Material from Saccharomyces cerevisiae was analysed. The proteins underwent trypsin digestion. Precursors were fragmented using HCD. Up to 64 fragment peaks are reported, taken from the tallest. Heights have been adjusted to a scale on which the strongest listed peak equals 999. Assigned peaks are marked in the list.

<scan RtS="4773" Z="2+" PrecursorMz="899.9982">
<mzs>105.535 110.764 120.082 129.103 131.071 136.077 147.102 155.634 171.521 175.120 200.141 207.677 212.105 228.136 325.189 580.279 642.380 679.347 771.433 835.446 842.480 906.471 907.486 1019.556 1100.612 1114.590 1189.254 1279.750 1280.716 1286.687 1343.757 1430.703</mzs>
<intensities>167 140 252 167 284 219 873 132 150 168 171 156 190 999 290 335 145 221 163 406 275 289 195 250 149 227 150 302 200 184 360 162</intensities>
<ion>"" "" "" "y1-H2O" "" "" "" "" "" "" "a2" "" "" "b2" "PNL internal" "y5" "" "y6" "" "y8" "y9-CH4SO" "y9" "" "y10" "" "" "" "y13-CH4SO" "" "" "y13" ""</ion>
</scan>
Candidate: LNLDPNLLAGVVSQAM(ox)K
Probability: 90%
Next best: n/a
PTMs: oxidation on M16
Chemical formula: C78H135N21O25S
Calculated mass: 1797.9659 Da
Precursor error: +8.9 ppm
Protein match: Ribonuclease P protein component, mitochondrial (RPM2, Q02773)
Species: Saccharomyces cerevisiae
Residues the ladder does not order: L1-N2, L3-D4, P5-L7, G10-V11, S13-K17